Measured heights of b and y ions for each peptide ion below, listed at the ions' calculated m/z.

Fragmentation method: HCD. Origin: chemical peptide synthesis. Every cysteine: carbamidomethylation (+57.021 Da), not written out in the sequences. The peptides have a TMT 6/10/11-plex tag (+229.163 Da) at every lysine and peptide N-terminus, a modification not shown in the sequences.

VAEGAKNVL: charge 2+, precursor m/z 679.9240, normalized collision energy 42
231.170:28.0 y2
329.239:100.0 b1
400.276:46.0 b2
507.821:28.0 b6(2+)
529.318:58.0 b3
564.843:80.0 b7(2+)
586.340:34.0 b4
614.377:24.0 b8(2+)
657.377:28.0 b5
702.471:23.0 y4
773.508:11.0 y5
830.530:40.0 y6
959.572:26.0 y7
1030.609:41.0 y8

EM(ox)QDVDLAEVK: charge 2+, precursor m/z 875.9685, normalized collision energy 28
359.213:47.4 b1
376.276:100.0 y1
475.344:70.1 y2
506.248:12.4 b2
604.387:28.9 y3
634.307:7.2 b3
675.424:24.7 y4
696.866:1.0 y10(2+)
749.334:34.0 b4
788.508:73.2 y5
848.402:10.3 b5
903.535:18.6 y6
963.429:34.0 b6
1002.603:26.8 y7
1076.513:6.2 b7
1117.630:5.2 y8
1147.550:6.2 b8
1245.689:3.1 y9
1276.593:9.3 b9
1375.661:5.2 b10
1392.724:1.0 y10

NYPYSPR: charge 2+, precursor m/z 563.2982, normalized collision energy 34
175.119:79.0 y1
272.172:17.0 y2
344.213:52.0 b1
507.276:100.0 b2
522.267:4.0 y4
604.329:7.0 b3
619.320:58.0 y5
767.393:51.0 b4
782.383:35.0 y6
854.425:74.0 b5

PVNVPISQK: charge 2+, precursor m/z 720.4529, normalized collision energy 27
376.276:20.0 y1
426.291:22.0 b2
504.334:7.0 y2
540.334:26.0 b3
591.366:14.0 y3
639.403:82.0 b4
704.450:5.0 y4
801.503:100.0 y5
849.540:8.0 b6
900.572:8.0 y6
1014.615:14.0 y7
1064.630:3.0 b8

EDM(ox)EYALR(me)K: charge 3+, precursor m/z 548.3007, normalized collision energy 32
359.213:11.0 b1
365.760:4.0 y4(2+)
376.276:45.0 y1
447.292:100.0 y5(2+)
474.240:53.0 b2
511.813:19.0 y6(2+)
585.331:34.0 y7(2+)
621.275:9.0 b3
634.313:10.0 b8(2+)
642.845:10.0 y8(2+)
750.318:34.0 b4
913.381:5.0 b5
984.418:11.0 b6
1097.502:3.0 b7